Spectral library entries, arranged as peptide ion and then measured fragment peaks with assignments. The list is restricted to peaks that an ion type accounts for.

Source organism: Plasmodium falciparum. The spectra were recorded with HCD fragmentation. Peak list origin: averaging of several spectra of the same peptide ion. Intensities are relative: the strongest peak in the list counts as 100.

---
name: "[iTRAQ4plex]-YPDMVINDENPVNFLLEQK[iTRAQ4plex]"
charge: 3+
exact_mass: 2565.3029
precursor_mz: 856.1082
mass_to_charge: [136.076, 145.109, 169.134, 197.129, 212.102, 213.087, 230.077, 243.134, 291.215, 308.174, 311.172, 344.128, 359.118, 375.202, 401.263, 402.246, 419.274, 458.239, 520.252, 530.306, 548.316, 607.358, 623.298, 651.293, 661.400, 684.408, 722.366, 750.360, 774.486, 835.448, 863.445, 921.555, 977.487, 1035.595]
abundance: [21, 38, 35, 23, 7, 25, 8, 6, 99, 20, 18, 11, 6, 12, 28, 86, 18, 7, 87, 54, 77, 8, 7, 73, 100, 6, 8, 97, 40, 11, 39, 28, 11, 29]
ann: ["imm(Y)", "intact tag", "internal PV-CO", "internal PV", "internal NP", "internal PD", "internal ND", "internal LE", "y1", "b1", "internal NPV", "internal PDM", "internal NDE", "internal NFL", "y2-H2O", "y2-NH3", "y2", "internal MVIN", "b3", "y3-H2O", "y3", "y9-H2O 2+", "a4", "b4", "y4", "internal PVNFLL", "a5", "b5", "y5", "a6", "b6", "y6", "b7", "y7"]
Conf.: very high, 99%

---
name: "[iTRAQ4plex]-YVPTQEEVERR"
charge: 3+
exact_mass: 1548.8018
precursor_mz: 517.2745
mass_to_charge: [136.076, 145.109, 157.109, 158.093, 166.114, 169.134, 175.119, 181.097, 197.129, 199.108, 212.103, 230.114, 240.098, 258.109, 280.171, 308.172, 309.156, 313.210, 314.194, 327.167, 331.220, 335.686, 344.691, 379.247, 407.241, 443.236, 456.209, 460.263, 464.235, 464.728, 473.242, 511.271, 514.264, 542.307, 559.332, 563.287, 563.780, 572.292, 585.252, 587.331, 605.343, 621.826, 671.348, 684.321, 800.391, 817.417, 928.448, 945.476, 1029.502, 1143.576]
abundance: [48, 62, 8, 13, 50, 7, 80, 13, 6, 11, 5, 11, 5, 6, 31, 55, 16, 9, 13, 13, 18, 5, 15, 6, 51, 16, 9, 5, 4, 12, 7, 4, 7, 14, 8, 10, 17, 100, 8, 13, 6, 29, 12, 7, 12, 4, 11, 4, 10, 6]
ann: ["imm(Y)", "intact tag", "y1-H2O", "y1-NH3", "y2 2+", "internal VP-CO", "y1", "internal PT-H2O", "internal VP", "internal PT", "internal TQ-H2O", "internal TQ", "internal QE-H2O", "internal QE", "y4 2+", "b1", "internal PTQ-H2O", "y2-H2O", "y2-NH3", "internal PTQ", "y2", "y5-H2O 2+", "y5 2+", "a2", "b2", "y3-NH3", "internal PTQE", "y3", "y7-H2O 2+", "y7-NH3 2+", "y7 2+", "p-H2O 3+", "internal EVER", "y4-NH3", "y4", "y9-H2O 2+", "y9-NH3 2+", "y9 2+", "internal PTQEE", "b4-H2O", "b4", "y10 2+", "y5-NH3", "internal PTQEEV", "y6-NH3", "y6", "y7-NH3", "y7", "y8-NH3", "y9"]
Conf.: very high, 99%